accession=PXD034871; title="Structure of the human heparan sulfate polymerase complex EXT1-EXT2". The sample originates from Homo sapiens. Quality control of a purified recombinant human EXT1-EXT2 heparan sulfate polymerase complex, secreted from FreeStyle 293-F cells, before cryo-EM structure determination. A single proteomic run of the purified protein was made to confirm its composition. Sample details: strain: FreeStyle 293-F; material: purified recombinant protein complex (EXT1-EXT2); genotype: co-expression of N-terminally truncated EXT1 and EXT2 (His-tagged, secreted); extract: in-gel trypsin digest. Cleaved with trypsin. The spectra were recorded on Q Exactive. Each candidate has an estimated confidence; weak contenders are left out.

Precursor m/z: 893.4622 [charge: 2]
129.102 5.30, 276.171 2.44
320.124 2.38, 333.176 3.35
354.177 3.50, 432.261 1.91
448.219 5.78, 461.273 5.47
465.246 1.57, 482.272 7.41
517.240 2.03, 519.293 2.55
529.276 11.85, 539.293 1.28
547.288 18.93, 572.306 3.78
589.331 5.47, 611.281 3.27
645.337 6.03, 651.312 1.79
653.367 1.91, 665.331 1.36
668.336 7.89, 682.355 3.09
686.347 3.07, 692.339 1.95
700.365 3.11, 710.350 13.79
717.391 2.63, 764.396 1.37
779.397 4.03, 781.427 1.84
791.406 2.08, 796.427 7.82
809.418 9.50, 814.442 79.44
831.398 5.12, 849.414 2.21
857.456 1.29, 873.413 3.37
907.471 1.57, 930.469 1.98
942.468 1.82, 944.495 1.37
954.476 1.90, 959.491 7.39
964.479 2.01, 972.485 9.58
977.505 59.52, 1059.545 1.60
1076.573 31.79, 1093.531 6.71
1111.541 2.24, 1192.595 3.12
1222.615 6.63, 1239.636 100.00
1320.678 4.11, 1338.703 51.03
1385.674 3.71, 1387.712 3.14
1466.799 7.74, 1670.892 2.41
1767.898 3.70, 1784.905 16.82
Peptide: N(deam)GFKVYVYPQQKGEK
Match probability: 99%
Molecular formula: C83H124N20O24; Precursor mass error: +0.1 ppm; Explained intensity: 85%; Bond coverage: 11 of 14; Neutral mass: 1784.910 Da
Fragment annotation: y10 = 1239.636, y7 = 814.442, y8 = 977.505, y11 = 1338.703, y9 = 1076.573, b5 = 547.288, b6 = 710.350, b5-H2O = 529.276, b8 = 972.485, b7 = 809.418, int PQQKGE = 668.336, y7-H2O = 796.427, y12 = 1466.799, int PQQK = 482.272, y8-H2O = 959.491, y10-NH3 = 1222.615, b4 = 448.219, y4 = 461.273, y5 = 589.331, y1-H2O = 129.102, y5-NH3 = 572.306, int PQQ = 354.177, y3 = 333.176, y6-NH3 = 700.365, a6 = 682.355, y6 = 717.391, a5 = 519.293, int FK = 276.171, y14 = 1670.892, b3 = 320.124, b7-H2O = 791.406, int YPQQ = 517.240, b6-H2O = 692.339, int GFKV = 432.261, b8-H2O = 954.476, a7 = 781.427, y9-NH3 = 1059.545, int PQQKG = 539.293